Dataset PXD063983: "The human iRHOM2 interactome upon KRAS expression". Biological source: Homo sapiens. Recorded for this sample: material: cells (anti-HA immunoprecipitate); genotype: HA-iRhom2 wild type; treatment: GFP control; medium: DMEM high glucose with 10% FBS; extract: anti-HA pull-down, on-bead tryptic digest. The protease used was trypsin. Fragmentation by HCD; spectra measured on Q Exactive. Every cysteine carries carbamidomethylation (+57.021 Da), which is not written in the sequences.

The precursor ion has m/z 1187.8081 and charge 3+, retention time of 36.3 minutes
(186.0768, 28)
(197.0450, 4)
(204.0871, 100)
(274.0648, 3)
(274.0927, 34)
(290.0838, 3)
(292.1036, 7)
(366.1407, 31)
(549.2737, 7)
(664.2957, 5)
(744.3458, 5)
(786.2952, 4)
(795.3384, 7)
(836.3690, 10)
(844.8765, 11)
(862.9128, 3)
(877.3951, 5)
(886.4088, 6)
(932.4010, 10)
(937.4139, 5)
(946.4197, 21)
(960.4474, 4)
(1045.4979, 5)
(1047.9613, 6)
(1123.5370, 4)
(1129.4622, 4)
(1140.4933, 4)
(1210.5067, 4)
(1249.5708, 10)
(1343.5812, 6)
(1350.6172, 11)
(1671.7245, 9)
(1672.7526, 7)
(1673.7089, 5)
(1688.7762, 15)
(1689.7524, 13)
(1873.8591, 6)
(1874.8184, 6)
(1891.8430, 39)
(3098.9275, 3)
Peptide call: SN(+1872.65)HTGFLHMDCEIK (90%)
PTMs: an N-glycan of composition HexNAc3Hex6NeuAc1 on N2; Formula: C142H225N25O76S2; Theoretical neutral mass: 3560.3951 Da; Precursor error: +2.1 ppm; Backbone bonds with an ion: 8 of 13; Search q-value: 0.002; Protein: Inactive rhomboid protein 2 (RHBDF2, Q6PJF5); Taxon: Homo sapiens
Peak labels: HexNAc-H2O at 186.0768; HexNAc at 204.0871; NeuAc-H2O at 274.0927; internal-CE at 290.0838; NeuAc at 292.1036; HexHexNAc at 366.1407; y4 at 549.2737; y5 at 664.2957; y12^2 at 744.3458; y6 at 795.3384; Y0^2 at 844.8765; b8-17 at 877.3951; y7 at 932.4010; Y1^2 at 946.4197; y8 at 1045.4979; Y2^2 at 1047.9613; b10 at 1140.4933; y10 at 1249.5708; y11 at 1350.6172; Y0 at 1688.7762; Y1 at 1891.8430